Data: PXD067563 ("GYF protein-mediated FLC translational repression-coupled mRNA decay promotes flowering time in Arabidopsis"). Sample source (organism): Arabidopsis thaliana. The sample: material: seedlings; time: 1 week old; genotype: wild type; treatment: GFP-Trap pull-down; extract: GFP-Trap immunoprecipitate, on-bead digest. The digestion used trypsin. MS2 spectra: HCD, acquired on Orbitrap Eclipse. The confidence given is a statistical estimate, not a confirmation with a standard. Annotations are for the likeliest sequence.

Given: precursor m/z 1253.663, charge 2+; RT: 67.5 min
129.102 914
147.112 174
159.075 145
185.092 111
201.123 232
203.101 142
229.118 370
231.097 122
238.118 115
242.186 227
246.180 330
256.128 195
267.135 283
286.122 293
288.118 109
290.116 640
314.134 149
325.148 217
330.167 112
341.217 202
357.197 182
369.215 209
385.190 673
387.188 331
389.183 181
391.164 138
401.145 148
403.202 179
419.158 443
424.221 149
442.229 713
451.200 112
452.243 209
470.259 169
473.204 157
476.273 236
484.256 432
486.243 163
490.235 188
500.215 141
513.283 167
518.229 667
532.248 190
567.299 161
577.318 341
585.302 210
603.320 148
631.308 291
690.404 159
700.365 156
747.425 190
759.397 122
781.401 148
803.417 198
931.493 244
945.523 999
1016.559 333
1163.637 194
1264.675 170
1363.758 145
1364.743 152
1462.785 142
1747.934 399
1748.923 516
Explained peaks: 945.523 [y9], 129.102 [y1-H2O], 385.190 [int PGMV], 518.229 [b5], 290.116 [int TGM], 1748.923 [y17 isotope], 419.158 [int ETGM], 484.256 [int PGMVV], 1747.934 [y17], 229.118 [b2], 577.318 [y5], 1016.559 [y10], 387.188 [b4], 246.180 [y2], 286.122 [int PGM], 631.308 [b6], 476.273 [y4], 201.123 [a2], 585.302 [int PGMVVT], 369.215 [int PTGL], 256.128 [int PTG], 1163.637 [y11], 747.425 [y7], 490.235 [a5], 403.202 [int TGMI], 147.112 [y1], 1264.675 [y12], 470.259 [int PTGLT], 690.404 [y6], 781.401 [b15++], 603.320 [a6], 1363.758 [y13], 500.215 [b5-H2O], 759.397 [b7], 238.118 [int PTG-H2O], 330.167 [b3], 288.118 [int ETG]
Call: VETGMIKPGMVVTFAPTGLTTEVK [99%]
Elemental formula: C112H188N26O34S2 | Explained intensity: 69% | Bond coverage: 17 of 23 | Order taken from the database: V1-E2, P8-V11, P16-T17, T21-E22